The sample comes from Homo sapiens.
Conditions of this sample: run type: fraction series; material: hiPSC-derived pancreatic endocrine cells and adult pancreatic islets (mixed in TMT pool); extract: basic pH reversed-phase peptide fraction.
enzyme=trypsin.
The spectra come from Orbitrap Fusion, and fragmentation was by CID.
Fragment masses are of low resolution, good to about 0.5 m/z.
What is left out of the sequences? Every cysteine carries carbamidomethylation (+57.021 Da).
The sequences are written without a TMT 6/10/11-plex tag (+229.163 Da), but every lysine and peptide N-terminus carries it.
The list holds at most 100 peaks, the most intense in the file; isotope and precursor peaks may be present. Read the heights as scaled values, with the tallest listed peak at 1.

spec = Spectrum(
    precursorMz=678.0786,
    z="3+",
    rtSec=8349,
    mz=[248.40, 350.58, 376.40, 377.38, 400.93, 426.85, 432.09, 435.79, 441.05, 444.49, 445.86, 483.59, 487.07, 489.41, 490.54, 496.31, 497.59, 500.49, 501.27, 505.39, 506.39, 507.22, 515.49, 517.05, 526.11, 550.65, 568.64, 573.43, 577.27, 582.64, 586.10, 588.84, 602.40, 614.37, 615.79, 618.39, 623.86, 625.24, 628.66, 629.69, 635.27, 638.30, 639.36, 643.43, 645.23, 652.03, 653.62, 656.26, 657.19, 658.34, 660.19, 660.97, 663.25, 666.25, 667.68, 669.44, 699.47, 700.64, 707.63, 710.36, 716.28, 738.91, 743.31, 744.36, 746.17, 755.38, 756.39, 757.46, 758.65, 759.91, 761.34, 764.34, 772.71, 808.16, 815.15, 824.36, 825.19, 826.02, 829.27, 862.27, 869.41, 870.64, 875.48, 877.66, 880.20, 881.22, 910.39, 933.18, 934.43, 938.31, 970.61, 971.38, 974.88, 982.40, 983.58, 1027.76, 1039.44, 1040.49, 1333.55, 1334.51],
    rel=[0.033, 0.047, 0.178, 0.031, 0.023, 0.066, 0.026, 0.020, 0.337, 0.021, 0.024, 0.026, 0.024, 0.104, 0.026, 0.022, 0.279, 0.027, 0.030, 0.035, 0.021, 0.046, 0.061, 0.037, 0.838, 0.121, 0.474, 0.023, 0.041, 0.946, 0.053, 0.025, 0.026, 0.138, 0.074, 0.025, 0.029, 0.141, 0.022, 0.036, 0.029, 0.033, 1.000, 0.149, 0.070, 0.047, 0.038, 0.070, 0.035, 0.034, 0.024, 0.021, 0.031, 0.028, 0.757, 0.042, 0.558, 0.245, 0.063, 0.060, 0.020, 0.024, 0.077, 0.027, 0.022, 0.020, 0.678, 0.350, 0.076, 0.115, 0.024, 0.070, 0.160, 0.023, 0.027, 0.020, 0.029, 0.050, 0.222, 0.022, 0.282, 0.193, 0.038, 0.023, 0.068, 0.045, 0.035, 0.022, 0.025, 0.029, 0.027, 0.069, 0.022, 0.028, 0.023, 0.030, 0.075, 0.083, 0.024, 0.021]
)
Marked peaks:
  376.40 y1
  377.38 y1 M+1
  441.05 b6²⁺
  489.41 y2
  490.54 y2 M+1
  497.59 b7²⁺
  526.11 b8²⁺
  582.64 b9²⁺
  602.40 y3
  614.37 b4
  667.68 b11²⁺
  699.47 y4
  700.64 y4 M+1
  743.31 b5
  744.36 b5 M+1
  756.39 y5
  757.46 y5 M+1
  772.71 b13²⁺
  829.27 b14²⁺
  869.41 y6
Likeliest peptide: TGPEEHLGILGPLIK
Match probability: 0.99
Next best: none
Modified residues: only the fixed ones; Calculated mass: 2031.2134 Da; Share of listed intensity explained: 56%; Backbone bonds with an ion: 11 of 14; Protein match: Hephaestin (HEPH, Q9BQS7); Protein positions: 801-815; Neutral mass: 2031.214 Da; Order not fixed by the main ion series: T1-E4